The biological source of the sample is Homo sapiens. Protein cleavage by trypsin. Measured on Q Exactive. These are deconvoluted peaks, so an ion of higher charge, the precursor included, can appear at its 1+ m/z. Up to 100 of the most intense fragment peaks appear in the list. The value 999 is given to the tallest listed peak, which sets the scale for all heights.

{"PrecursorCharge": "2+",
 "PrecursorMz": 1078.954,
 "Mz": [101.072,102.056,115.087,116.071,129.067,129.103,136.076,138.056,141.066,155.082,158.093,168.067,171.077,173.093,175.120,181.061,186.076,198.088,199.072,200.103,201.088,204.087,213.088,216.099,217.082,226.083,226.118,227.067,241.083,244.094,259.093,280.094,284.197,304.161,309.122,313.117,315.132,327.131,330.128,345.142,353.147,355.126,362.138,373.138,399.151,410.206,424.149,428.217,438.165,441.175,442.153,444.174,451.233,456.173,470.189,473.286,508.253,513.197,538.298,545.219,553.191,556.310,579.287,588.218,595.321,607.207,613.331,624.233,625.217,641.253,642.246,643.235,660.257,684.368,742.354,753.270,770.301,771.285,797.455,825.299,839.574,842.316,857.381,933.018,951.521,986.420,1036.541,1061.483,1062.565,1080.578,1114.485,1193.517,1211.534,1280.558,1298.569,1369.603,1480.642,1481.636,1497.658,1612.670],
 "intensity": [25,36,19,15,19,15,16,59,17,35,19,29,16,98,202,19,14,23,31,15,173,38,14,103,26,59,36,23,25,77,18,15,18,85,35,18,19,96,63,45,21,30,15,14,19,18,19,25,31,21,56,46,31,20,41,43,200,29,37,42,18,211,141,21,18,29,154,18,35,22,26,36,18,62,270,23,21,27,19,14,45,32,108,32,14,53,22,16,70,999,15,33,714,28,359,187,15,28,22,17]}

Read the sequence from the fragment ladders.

The 2+ precursor at m/z 1078.954 corresponds to a neutral mass of 2155.893 Da.

From a start of water plus a proton (19.018), the y ions read from the C-terminal end:
y1 175.120: +156.102 = R
y2 304.161: +129.041 = E
y3 451.233: +147.072 = F
y4 508.253: +57.020 = G
y5 579.287: +71.034 = A
y6 742.354: +163.067 = Y
y7 857.381: +115.027 = D
y8 986.420: +129.039 = E
y9 1114.485: +128.065 = Q
y10 1211.534: +97.049 = P
y11 1298.569: +87.035 = S
y12 1369.603: +71.034 = A
y13 1497.658: +128.055 = Q
y14 1612.670: +115.012 = D
Subtract the last y ion from the whole peptide (MH+): 544.23 = a gap (residues unknown)

The b series goes from the N-terminus, and its starting value is a proton (1.007):
b2 201.088: +200.081 = a gap that fits A + E, or C + P (order open)
b3 330.128: +129.040 = E
b4 444.174: +114.046 = N
b5 545.219: +101.045 = T
b6 660.257: +115.038 = D

Combined: (200.081 Da)ENTDQASPQEDYAGFER. These steps give only the mass of each gap.

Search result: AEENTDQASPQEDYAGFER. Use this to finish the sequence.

The gap of 200.081 is AE, calculated 200.080.
Whole peptide: calculated 2155.893 Da, measured 2155.893.

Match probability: 99%
Identified fragments: 101.072 imm(Q); 102.056 imm(E); 129.067 int(AG); 136.076 imm(Y); 158.093 y1-NH3; 173.093 a2; 175.120 y1; 198.088 int(NT-H2O); 199.072 int(TD-H2O); 200.103 int(QA); 201.088 b2; 216.099 int(NT); 217.082 int(TD); 226.083 int(EN-H2O); 226.118 int(PQ); 241.083 int(EE-H2O); 244.094 int(EN); 259.093 int(EE); 304.161 y2; 315.132 int(DQA); 327.131 int(ENT-H2O); 330.128 b3; 345.142 int(ENT); 355.126 int(EEN-H2O); 373.138 int(EEN); 444.174 b4; 451.233 y3; 470.189 int(PQED); 508.253 y4; 545.219 b5; 579.287 y5; 642.246 b6-H2O; 660.257 b6; 742.354 y6; 770.301 b7-H2O; 771.285 b7-NH3; 842.316 b8-NH3; 857.381 y7; 986.420 y8; 1114.485 y9; 1193.517 y10-H2O; 1211.534 y10; 1280.558 y11-H2O; 1298.569 y11; 1369.603 y12; 1480.642 y13-NH3; 1497.658 y13; 1612.670 y14